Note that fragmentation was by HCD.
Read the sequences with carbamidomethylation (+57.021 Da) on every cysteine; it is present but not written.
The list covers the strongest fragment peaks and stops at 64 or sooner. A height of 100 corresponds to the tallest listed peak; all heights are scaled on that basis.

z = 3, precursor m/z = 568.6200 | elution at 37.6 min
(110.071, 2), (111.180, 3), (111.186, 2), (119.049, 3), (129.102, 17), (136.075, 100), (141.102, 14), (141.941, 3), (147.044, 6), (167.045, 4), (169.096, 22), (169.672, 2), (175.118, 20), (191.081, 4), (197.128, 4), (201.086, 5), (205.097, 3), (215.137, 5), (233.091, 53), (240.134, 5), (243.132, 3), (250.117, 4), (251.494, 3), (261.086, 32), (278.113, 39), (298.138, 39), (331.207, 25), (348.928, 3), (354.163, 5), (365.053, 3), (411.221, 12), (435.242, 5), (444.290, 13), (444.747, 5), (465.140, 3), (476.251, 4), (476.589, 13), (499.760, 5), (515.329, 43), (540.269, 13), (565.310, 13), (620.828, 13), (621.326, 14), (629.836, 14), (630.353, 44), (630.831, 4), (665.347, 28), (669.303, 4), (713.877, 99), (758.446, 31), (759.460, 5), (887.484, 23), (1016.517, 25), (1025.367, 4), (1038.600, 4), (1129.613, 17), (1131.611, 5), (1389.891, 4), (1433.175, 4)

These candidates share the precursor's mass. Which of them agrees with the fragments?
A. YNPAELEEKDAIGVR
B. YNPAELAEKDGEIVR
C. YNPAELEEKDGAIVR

Candidate A.

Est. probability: 0.99
Peak assignments: [(136.08, "immonium Y"), (713.88, "y13++"), (630.35, "y6"), (515.33, "y5"), (278.11, "b2"), (298.14, "internal PAE"), (261.09, "b2-NH3"), (758.45, "y7"), (665.35, "y12++"), (331.21, "y3"), (887.48, "y8"), (169.10, "internal PA"), (175.12, "y1"), (1129.61, "y10"), (141.10, "internal PA-CO"), (629.84, "y11++"), (621.33, "y11-NH3++"), (565.31, "y10++"), (620.83, "y11-H2O++"), (444.29, "y4"), (411.22, "internal PAEL"), (435.24, "y8-H2O++"), (499.76, "y9-H2O++"), (215.14, "internal EL-CO"), (201.09, "internal AE"), (476.25, "y13+++"), (669.30, "internal PAELEE"), (250.12, "a2"), (243.13, "internal EL")]